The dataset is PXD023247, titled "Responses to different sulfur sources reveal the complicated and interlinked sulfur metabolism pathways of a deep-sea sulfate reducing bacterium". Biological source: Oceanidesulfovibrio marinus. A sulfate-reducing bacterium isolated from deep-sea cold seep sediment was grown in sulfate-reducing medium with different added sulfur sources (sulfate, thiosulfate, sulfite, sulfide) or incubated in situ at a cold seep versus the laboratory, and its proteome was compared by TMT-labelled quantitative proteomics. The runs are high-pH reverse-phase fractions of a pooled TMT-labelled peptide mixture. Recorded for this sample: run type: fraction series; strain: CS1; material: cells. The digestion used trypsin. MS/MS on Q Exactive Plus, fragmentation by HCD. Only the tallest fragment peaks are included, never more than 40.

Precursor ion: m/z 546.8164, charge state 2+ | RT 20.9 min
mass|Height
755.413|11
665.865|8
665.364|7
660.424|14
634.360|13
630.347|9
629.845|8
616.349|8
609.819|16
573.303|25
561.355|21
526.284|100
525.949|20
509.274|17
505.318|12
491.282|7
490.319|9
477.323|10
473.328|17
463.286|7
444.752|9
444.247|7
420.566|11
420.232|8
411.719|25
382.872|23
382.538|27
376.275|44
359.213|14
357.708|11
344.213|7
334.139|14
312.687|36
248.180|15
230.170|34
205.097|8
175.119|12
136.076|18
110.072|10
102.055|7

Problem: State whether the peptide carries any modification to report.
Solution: Yes, specifically a TMT 6/10/11-plex tag on K8.

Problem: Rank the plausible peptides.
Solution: FGEVVANK[TMT6plex]
How sure: 99%

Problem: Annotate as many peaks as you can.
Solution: 376.275 y1+ +K[TMT6plex] | 490.319 y2+ +N | 561.355 y3+ +A | 660.424 y4+ +V | 205.097 b2+ +FG | 334.139 b3+ +E | 102.055 imm E | 230.170 intact tag

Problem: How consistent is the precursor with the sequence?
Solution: The theoretical value, m/z 546.8162, yields a relative error of +0.4 ppm.

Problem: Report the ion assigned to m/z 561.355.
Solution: That's y3+ at m/z 561.355, in other words the last 3 residues (ANK), charge 1+.